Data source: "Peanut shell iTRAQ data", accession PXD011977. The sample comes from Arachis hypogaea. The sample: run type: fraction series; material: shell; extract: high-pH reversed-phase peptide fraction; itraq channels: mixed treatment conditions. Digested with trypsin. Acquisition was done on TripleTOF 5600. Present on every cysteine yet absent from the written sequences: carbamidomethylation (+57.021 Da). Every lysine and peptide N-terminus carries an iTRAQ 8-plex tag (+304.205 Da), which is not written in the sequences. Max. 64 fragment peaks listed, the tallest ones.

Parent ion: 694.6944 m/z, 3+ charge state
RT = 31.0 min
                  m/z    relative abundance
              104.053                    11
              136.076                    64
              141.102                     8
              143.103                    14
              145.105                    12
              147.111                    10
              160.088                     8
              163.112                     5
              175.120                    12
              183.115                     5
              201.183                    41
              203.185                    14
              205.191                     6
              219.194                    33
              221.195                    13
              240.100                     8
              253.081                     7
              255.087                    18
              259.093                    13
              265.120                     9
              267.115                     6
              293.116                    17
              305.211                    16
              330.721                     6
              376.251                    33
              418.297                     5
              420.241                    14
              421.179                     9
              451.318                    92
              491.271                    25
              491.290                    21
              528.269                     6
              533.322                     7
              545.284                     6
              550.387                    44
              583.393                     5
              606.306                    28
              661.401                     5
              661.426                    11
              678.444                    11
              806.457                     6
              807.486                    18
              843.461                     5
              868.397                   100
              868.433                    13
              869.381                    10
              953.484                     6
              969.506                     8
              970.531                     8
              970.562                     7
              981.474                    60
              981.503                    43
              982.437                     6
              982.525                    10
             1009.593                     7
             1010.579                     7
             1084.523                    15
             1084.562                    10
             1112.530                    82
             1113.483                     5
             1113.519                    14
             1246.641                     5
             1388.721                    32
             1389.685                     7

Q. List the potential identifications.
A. AN[+0.9840]DFDLMYEQVK
Estimated confidence: confident
Could also be: none close

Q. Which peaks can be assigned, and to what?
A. y1 = 451.318 | y2 = 550.387 | y3 = 678.444 | y4 = 807.486 | y5 = 970.562 | b1 = 376.251 | b2 = 491.271 | b3 = 606.306 | b5 = 868.397 | b6 = 981.474 | b7 = 1112.530 | y3-NH3 = 661.426 | y6-NH3 = 1084.562 | a6 = 953.484 | a7 = 1084.523 | immonium M = 104.053 | immonium Y = 136.076 | cleaved tag = 305.211

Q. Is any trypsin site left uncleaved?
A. None present.

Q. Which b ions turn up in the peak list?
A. b1, b2, b3, b5, b6 and b7.